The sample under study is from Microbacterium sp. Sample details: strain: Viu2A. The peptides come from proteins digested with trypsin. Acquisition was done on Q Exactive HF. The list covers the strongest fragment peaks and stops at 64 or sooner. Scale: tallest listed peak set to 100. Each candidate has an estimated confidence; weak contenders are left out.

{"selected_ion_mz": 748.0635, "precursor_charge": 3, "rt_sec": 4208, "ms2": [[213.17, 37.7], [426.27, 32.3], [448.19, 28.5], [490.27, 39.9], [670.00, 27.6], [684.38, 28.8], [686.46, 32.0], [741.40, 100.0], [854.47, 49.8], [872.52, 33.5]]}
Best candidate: RGAGTAAVGLC[Carbamidomethyl]GGGGQGEALILTR [60%]
Precursor neutral mass: 2241.169 Da
Identified fragments:
684.38	b8+
686.46	y6+
741.40	b9+
854.47	b10+
872.52	y8+